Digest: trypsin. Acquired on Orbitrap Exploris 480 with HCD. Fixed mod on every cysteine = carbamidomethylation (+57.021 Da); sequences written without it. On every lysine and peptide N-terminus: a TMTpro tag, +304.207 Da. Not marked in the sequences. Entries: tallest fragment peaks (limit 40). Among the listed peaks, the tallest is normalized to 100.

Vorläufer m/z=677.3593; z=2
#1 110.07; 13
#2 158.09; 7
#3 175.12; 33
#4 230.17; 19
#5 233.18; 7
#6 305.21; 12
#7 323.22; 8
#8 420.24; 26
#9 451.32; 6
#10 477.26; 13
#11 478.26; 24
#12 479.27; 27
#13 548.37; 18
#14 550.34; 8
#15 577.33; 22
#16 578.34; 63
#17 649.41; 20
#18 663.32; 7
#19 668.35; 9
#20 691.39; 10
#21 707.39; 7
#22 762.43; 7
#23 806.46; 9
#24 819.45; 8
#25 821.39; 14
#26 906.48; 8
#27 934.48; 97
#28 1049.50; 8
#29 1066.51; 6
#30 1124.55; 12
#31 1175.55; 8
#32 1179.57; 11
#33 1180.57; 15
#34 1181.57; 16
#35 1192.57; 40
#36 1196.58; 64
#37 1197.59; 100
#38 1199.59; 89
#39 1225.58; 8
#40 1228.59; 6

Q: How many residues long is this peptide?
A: It contains 10 residues.

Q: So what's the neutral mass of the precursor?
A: 1352.704 Da. Working: subtract the proton mass 1.00728 from the m/z, then multiply by 2.

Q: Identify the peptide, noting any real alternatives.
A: DLGTAGSCLR (prob. 0.99)

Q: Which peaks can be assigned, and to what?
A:
mz,ion
158.09,y1-NH3
175.12,y1
305.21,cleaved tag
420.24,b1
663.32,y6
668.35,precursor-H2O 2+
691.39,b4
762.43,b5
819.45,b6
821.39,y8
906.48,b7
934.48,y9
1066.51,b8

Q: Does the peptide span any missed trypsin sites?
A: None were missed.